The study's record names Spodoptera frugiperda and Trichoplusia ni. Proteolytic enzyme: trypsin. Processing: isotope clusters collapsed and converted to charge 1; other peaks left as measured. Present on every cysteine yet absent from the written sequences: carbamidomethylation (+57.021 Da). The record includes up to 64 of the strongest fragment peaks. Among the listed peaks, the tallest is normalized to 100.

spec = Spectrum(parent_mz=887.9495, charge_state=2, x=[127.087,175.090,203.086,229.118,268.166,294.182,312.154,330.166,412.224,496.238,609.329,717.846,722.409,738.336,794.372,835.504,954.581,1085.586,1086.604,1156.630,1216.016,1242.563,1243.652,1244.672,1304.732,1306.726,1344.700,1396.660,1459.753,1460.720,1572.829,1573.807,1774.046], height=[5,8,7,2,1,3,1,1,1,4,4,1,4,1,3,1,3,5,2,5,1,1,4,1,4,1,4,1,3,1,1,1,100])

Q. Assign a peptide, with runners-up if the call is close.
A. AMLDTSASYLLLSDFK - 0.99

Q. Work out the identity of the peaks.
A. 294.182 (y2), 496.238 (y4), 609.329 (y5), 722.409 (y6), 835.504 (y7), 1085.586 (y9), 1156.630 (y10), 1243.652 (y11), 1344.700 (y12), 1459.753 (y13), 1572.829 (y14), 203.086 (b2), 175.090 (a2), 312.154 (int. LDT-H2O), 330.166 (int. LDT)

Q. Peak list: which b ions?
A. b2.